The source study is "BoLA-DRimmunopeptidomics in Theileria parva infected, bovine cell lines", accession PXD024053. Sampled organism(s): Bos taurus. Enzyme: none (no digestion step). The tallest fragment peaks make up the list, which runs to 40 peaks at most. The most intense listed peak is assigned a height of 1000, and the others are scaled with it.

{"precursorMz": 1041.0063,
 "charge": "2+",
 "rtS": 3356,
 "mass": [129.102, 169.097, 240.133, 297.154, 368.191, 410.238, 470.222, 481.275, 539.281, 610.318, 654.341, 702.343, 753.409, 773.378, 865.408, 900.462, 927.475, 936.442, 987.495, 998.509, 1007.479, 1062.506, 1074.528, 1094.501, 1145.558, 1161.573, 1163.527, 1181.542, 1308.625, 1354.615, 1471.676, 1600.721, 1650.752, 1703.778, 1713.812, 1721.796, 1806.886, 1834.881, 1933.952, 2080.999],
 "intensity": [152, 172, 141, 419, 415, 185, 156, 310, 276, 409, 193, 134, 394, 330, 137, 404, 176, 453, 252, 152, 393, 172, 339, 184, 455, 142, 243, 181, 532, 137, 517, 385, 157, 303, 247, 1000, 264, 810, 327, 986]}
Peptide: APAQLEYYASSPDEKALVE [0.85]; alternatively PAAQLEYYASSPDEKALVE [0.15]
Two adjacent residues could be the other way round.
Modifications: none
Molecular formula: C93H141N21O33
Calculated monoisotopic mass: 2080.0001 Da
Cleavages seen: 14 of 18
Measured neutral mass: 2079.998 Da
Peak annotations (best match): 900.46 [y8], 987.50 [y9], 1074.53 [y10], 1145.56 [y11], 1308.63 [y12], 1471.68 [y13], 1600.72 [y14], 1713.81 [y15], 169.10 [b2], 240.13 [b3], 368.19 [b4], 481.28 [b5], 610.32 [b6], 773.38 [b7], 936.44 [b8], 1007.48 [b9], 1094.50 [b10], 1181.54 [b11], 1650.75 [b15], 1721.80 [b16], 1834.88 [b17], 1933.95 [b18], 1163.53 [b11-H2O], 1703.78 [b16-H2O], 1806.89 [a17], 2081.00 [p], 297.15 [internal-PAQ], 410.24 [internal-PAQL], 470.22 [internal-PDEK], 539.28 [internal-PAQLE], 654.34 [internal-PDEKAL], 702.34 [internal-PAQLEY]